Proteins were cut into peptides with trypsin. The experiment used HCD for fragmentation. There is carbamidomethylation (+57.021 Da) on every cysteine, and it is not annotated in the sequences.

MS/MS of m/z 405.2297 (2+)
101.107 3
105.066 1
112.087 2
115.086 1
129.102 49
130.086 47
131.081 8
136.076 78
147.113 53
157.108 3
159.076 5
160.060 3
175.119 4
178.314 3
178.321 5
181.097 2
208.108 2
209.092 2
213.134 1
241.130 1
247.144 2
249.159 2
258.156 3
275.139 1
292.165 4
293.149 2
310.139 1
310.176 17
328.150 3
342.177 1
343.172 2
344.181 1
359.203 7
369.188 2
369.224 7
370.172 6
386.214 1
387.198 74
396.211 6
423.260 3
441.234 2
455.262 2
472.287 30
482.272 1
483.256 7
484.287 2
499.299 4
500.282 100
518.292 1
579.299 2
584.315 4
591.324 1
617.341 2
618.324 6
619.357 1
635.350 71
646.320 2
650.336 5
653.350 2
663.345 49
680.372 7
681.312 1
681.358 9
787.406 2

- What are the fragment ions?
  147.113 y1, 310.176 y2, 423.260 y3, 681.358 y6, 387.198 b4, 500.282 b5, 663.345 b6, 129.102 y1-H2O, 130.086 y1-NH3, 292.165 y2-H2O, 293.149 y2-NH3, 369.188 b4-H2O, 370.172 b4-NH3, 482.272 b5-H2O, 483.256 b5-NH3, 646.320 b6-NH3, 101.107 a1, 359.203 a4, 472.287 a5, 635.350 a6, 136.076 Imm-Y

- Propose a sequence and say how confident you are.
  KGSNLYK
Match confidence: 85%

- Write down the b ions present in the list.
  b4, b5 and b6.